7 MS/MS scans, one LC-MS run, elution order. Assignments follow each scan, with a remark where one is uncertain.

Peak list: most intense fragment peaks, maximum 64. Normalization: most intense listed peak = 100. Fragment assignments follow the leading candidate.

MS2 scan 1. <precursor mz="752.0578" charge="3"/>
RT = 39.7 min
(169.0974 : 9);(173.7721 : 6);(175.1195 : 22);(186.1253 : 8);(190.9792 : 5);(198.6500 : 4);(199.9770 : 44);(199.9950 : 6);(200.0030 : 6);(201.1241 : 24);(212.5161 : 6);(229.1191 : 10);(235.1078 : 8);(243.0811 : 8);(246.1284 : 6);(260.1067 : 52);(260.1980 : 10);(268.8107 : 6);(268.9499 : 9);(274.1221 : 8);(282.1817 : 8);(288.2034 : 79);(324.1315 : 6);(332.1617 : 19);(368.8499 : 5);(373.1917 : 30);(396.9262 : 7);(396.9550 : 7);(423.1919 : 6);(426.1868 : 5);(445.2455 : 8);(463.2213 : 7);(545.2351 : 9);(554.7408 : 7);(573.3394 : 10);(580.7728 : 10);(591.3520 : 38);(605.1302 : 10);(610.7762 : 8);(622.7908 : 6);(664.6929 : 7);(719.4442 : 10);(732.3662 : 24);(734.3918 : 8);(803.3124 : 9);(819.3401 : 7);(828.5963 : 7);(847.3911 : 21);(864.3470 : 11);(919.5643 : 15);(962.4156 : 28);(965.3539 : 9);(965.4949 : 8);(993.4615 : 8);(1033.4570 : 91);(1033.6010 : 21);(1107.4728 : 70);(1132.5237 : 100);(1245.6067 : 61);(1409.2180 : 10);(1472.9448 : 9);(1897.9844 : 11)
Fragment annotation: 260.1980 -> y2 +LK; 591.3520 -> y5 +PAY; 719.4442 -> y6 +K; 919.5643 -> y8 +SI; 1033.6010 -> y9 +N; 864.3470 -> b8; 1107.4728 -> b10 +KD; 610.7762 -> b11^2 +I; 545.2351 -> b10-H2O^2; 235.1078 -> a2
Putative IDs:
#1 FDDRDSAGKDINSIKPAYLK with an M+1 precursor 90%
Mods: none; Calculated mass: 2252.1437 Da; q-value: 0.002; Precursor neutral mass: 2253.152 Da (M+1 peak); Order taken from the database: F1-G8, K9-D10, S13-I14, P16-Y18, L19-K20

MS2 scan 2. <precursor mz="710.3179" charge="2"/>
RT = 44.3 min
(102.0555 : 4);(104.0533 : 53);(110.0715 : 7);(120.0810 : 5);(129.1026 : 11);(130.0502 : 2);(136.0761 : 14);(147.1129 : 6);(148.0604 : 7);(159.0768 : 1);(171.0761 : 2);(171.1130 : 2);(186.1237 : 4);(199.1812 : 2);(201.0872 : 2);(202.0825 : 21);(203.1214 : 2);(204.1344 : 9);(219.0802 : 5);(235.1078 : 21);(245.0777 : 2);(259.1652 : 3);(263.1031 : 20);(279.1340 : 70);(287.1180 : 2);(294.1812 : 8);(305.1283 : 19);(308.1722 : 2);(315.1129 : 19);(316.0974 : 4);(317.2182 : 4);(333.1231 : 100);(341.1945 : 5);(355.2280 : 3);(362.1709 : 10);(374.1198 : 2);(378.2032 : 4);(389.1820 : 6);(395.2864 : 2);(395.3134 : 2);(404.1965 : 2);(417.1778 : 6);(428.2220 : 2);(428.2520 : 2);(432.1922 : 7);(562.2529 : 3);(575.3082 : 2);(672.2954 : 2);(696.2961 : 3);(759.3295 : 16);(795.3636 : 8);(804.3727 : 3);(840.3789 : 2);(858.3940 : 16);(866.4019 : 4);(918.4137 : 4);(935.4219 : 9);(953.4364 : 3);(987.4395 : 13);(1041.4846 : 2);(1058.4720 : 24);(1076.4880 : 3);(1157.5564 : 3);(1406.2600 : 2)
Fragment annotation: 147.1129 -> y1 +K; 204.1344 -> y2 +G; 341.1945 -> y3 +H; 428.2220 -> y4 +S; 672.2954 -> y6 +DE; 759.3295 -> y7 +S; 858.3940 -> y8 +V; 987.4395 -> y9 +E; 1058.4720 -> y10 +A; 1157.5564 -> y11 +V; 263.1031 -> b2 +DF; 362.1709 -> b3 +V; 562.2529 -> b5 +AE; 129.1026 -> y1-H2O; 186.1237 -> y2-H2O; 840.3789 -> y8-H2O; 235.1078 -> a2; 102.0555 -> immonium E; 110.0715 -> immonium H; 120.0810 -> immonium F
Putative IDs:
#1 DFVAEVSDESHGK 90%
Mods: none; Calculated mass: 1418.6314 Da; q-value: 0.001; Precursor neutral mass: 1418.621 Da; Order taken from the database: D1-F2, D8-E9

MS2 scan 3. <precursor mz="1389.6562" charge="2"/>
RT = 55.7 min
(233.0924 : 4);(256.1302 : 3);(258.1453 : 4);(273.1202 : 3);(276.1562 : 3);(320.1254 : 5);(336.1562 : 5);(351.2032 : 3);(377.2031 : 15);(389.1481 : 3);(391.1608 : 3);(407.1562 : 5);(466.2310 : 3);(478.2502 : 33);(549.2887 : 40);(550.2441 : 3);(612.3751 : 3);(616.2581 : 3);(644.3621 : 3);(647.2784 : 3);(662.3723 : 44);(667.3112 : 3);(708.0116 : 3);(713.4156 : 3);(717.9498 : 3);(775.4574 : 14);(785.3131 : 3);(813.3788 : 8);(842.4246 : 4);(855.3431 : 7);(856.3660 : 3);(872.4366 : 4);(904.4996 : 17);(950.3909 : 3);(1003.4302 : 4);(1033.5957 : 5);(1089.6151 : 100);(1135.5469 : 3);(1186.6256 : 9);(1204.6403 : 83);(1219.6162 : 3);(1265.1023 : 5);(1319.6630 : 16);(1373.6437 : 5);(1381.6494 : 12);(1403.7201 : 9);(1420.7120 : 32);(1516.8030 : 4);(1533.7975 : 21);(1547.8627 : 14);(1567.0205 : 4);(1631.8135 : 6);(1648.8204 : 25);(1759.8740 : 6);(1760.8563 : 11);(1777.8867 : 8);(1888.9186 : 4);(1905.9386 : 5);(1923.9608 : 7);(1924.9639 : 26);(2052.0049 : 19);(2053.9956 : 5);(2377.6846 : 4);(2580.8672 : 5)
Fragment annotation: 276.1562 -> y2 +EK; 377.2031 -> y3 +T; 478.2502 -> y4 +T; 549.2887 -> y5 +A; 662.3723 -> y6 +L; 775.4574 -> y7 +I; 904.4996 -> y8 +E; 1089.6151 -> y10 +GK; 1204.6403 -> y11 +N[Deamidated]; 1319.6630 -> y12 +D; 1420.7120 -> y13 +T; 1533.7975 -> y14 +L; 1648.8204 -> y15 +D; 1923.9608 -> y17 +FQ; 2052.0049 -> y19 +GA; 855.3431 -> b9; 258.1453 -> y2-H2O; 644.3621 -> y6-H2O; 1186.6256 -> y11-H2O; 1631.8135 -> y15-NH3; 1759.8740 -> y16-NH3; 1905.9386 -> y17-H2O; 233.0924 -> b2-H2O; 320.1254 -> b3-H2O; 407.1562 -> b4-H2O; 273.1202 -> int. SQG; 391.1608 -> int. FQD
Putative IDs:
#1 YSSSSSQGAFQDLTDN[Deamidated]GKEILATTEK 99%
Mods: deamidation on N16; Calculated mass: 2777.2879 Da; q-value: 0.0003; Precursor neutral mass: 2777.298 Da; Order taken from the database: Y1-Q7, G8-A9, F10-Q11, G17-K18, E25-K26

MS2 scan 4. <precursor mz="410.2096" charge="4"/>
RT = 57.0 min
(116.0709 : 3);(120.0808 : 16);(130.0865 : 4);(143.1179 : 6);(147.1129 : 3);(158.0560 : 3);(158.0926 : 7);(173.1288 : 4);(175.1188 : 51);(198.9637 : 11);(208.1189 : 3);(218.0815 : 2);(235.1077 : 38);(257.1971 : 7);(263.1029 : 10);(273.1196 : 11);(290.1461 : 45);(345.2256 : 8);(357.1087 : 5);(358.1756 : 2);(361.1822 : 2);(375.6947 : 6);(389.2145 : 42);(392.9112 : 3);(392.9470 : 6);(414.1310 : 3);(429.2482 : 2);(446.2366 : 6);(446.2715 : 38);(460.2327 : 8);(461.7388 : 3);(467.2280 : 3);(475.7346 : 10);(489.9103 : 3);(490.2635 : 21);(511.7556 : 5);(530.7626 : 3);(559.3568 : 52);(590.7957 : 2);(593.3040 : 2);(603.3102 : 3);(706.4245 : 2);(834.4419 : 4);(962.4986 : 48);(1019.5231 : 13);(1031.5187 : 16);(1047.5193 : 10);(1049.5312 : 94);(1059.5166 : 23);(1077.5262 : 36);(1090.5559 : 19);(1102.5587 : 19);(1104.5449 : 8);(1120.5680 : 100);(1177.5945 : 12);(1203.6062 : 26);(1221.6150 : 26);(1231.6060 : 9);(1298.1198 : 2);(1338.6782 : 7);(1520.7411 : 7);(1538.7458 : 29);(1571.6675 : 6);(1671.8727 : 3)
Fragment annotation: 175.1188 -> y1 +R; 290.1461 -> y2 +D; 389.2145 -> y3 +V; 490.2635 -> y4 +T; 1538.7458 -> y15; 1077.5262 -> b11; 158.0926 -> y1-NH3; 273.1196 -> y2-NH3; 1520.7411 -> y15-H2O; 1059.5166 -> b11-H2O; 1231.6060 -> b13-H2O; 143.1179 -> a2; 1049.5312 -> a11
Putative IDs:
#1 VAELQGILGASATVDR, carrying a calcium ion in place of two protons (+37.947 Da) at an undetermined site 40%
Precursor neutral mass: 1636.809 Da

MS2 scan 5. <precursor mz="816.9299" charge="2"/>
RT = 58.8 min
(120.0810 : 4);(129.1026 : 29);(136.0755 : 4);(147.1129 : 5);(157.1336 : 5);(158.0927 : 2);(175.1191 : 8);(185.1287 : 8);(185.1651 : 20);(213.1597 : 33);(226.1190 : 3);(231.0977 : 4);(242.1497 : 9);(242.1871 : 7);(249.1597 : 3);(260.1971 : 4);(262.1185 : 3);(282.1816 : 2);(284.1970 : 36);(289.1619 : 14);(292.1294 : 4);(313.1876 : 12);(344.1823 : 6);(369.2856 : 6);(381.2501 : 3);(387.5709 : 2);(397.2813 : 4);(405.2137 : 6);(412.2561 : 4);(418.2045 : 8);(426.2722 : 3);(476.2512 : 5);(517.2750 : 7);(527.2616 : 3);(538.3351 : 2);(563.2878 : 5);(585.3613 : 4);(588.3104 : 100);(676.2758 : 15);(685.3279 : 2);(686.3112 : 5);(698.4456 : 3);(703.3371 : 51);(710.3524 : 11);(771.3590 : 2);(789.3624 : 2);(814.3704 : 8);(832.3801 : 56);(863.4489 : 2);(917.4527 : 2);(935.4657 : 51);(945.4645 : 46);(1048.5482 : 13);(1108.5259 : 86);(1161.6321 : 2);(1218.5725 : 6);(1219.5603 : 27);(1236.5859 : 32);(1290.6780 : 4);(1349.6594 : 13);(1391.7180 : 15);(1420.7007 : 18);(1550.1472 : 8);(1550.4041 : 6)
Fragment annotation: 175.1191 -> y1 +R; 289.1619 -> y3 +GG; 418.2045 -> y4 +E; 517.2750 -> y5 +V; 588.3104 -> y6 +A; 703.3371 -> y7 +N[Deamidated]; 832.3801 -> y8 +E; 945.4645 -> y9 +I; 1108.5259 -> y10 +Y; 1236.5859 -> y11 +Q; 1349.6594 -> y12 +L; 1420.7007 -> y13 +A; 213.1597 -> b2 +LV; 284.1970 -> b3 +A; 397.2813 -> b4 +L; 158.0927 -> y1-NH3; 685.3279 -> y7-H2O; 686.3112 -> y7-NH3; 814.3704 -> y8-H2O; 1218.5725 -> y11-H2O; 1219.5603 -> y11-NH3; 185.1651 -> a2; 369.2856 -> a4; 157.1336 -> int. AL-CO; 185.1287 -> int. AL; 242.1497 -> int. LQ; 292.1294 -> int. QY; 313.1876 -> int. ALQ; 405.2137 -> int. LQY; 412.2561 -> int. VALQ; 476.2512 -> int. ALQY; 136.0755 -> immonium Y
Putative IDs:
#1 LVALQYIEN[Deamidated]AVEGGR 99%
Mods: deamidation on N9; Calculated mass: 1631.8519 Da; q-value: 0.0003; Precursor neutral mass: 1631.845 Da; Order taken from the database: L1-V2

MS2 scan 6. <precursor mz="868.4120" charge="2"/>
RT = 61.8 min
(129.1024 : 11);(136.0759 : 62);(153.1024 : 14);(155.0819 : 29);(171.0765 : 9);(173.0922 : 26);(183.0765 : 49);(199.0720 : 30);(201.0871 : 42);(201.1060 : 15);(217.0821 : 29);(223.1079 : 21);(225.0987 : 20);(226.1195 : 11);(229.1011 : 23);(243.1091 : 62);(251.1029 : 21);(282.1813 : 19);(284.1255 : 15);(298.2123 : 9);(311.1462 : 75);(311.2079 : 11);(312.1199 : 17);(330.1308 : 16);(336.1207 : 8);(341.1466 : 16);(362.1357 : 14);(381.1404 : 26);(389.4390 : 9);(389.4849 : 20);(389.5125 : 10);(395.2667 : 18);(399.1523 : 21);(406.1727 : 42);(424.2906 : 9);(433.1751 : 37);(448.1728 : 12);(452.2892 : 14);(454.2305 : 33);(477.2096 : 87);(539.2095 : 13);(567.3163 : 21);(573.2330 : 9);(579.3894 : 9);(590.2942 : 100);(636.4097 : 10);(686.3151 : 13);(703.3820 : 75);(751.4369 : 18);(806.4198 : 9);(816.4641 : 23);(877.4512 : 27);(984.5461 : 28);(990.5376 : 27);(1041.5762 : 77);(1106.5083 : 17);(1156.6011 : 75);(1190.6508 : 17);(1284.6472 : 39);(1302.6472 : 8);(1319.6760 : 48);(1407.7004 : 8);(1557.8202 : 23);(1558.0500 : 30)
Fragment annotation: 243.1091 -> y2 +SH; 406.1727 -> y3 +Y; 477.2096 -> y4 +A; 590.2942 -> y5 +I; 703.3820 -> y6 +I; 816.4641 -> y7 +I; 984.5461 -> y9 +PA; 1041.5762 -> y10 +G; 1156.6011 -> y11 +D; 1319.6760 -> y12 +Y; 201.0871 -> b2 +EA; 330.1308 -> b3 +E; 225.0987 -> y2-H2O; 183.0765 -> b2-H2O; 312.1199 -> b3-H2O; 399.1523 -> b4-H2O; 173.0922 -> a2; 155.0819 -> int. GP; 199.0720 -> int. ES-H2O; 217.0821 -> int. ES; 223.1079 -> int. SY-CO; 226.1195 -> int. GPA; 251.1029 -> int. SY; 282.1813 -> int. PAI; 298.2123 -> int. AII; 336.1207 -> int. YDG; 341.1466 -> int. DGPA; 395.2667 -> int. PAII; 433.1751 -> int. YDGP; 579.3894 -> int. PAIIIA; 136.0759 -> immonium Y
Putative IDs:
#1 EAESYDGPAIIIAYSH 99%
Mods: none; Calculated mass: 1734.8101 Da; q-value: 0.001; Precursor neutral mass: 1734.809 Da; Order taken from the database: E1-A2, P8-A9, S15-H16

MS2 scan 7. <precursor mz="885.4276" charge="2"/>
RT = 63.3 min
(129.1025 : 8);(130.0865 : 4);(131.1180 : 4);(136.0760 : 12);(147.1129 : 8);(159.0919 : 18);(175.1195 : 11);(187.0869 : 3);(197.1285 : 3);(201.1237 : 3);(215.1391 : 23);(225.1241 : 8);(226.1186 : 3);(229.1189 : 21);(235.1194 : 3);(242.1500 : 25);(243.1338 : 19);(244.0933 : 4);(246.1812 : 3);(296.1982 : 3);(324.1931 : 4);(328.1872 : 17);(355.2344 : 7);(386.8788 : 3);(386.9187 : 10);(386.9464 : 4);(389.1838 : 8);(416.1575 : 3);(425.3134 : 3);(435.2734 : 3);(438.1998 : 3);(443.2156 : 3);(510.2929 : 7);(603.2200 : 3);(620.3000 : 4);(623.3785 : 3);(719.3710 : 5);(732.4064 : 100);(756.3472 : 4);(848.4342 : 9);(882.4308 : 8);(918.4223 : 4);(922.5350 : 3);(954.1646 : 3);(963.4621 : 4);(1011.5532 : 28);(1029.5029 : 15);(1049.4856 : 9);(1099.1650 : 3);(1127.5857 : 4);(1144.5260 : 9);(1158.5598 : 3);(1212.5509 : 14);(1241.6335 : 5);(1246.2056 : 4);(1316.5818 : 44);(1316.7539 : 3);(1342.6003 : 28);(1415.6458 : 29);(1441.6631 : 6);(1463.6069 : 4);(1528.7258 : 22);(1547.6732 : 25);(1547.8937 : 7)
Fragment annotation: 175.1195 -> y1 +R; 435.2734 -> y3 +FI; 732.4064 -> y6 +PAE; 1049.4856 -> y9 +SDD; 1212.5509 -> y10 +Y; 229.1189 -> b2 +ID; 328.1872 -> b3 +V; 719.3710 -> b6 +VEY; 201.1237 -> a2; 443.2156 -> int. DVVE; 136.0760 -> immonium Y
Putative IDs:
#1 IDVVEYSDDPAEFIR with an M+2 precursor 99%
Mods: none; Calculated mass: 1766.8363 Da; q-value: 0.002; Precursor neutral mass: 1768.841 Da (M+2 peak); Order taken from the database: I1-D2, V4-E5, S7-D9, P10-E12, F13-I14

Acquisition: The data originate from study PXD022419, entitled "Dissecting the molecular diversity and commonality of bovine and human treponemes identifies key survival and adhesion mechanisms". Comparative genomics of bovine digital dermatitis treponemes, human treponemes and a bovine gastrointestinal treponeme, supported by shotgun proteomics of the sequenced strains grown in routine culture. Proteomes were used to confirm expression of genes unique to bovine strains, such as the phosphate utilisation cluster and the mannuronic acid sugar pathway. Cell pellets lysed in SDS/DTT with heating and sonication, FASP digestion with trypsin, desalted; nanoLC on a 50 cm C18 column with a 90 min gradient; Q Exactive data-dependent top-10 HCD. The sample: organism: Treponema phagedenis; material: cell pellet. enzyme=trypsin. The measurements were made on Q Exactive.